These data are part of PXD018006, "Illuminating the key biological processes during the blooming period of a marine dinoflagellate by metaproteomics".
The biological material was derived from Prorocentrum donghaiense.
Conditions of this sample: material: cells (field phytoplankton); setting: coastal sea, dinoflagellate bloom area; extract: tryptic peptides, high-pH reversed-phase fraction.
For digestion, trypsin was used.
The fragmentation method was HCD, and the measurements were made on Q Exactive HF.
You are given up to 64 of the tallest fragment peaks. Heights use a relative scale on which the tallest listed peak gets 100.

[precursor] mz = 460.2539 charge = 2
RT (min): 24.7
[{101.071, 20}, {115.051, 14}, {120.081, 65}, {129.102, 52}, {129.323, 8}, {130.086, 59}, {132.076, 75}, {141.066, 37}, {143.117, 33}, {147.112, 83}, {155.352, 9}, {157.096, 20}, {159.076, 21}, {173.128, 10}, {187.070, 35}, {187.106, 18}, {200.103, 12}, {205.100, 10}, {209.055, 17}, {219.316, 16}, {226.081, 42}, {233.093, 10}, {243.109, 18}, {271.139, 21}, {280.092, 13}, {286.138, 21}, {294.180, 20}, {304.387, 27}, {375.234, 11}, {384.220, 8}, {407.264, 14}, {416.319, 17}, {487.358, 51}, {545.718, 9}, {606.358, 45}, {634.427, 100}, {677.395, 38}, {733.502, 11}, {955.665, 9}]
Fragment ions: 147.112 (y_1); 120.081 (immonium F); 130.086 (y_1-NH3); 129.102 (y_1-H2O); 606.358 (y_5); 226.081 (b_2-NH3); 677.395 (y_6); 271.139 (internal QAA); 294.180 (y_2); 101.071 (immonium Q); 243.109 (b_2); 407.264 (y_3); 384.220 (internal AAQL)
Best hit: NQAAQLFK
Confidence in the match: firm, 99%
Mods: none | Calculated mass: 918.4923 Da | Error: +1.0 ppm | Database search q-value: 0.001 | Precursor neutral mass: 918.493 Da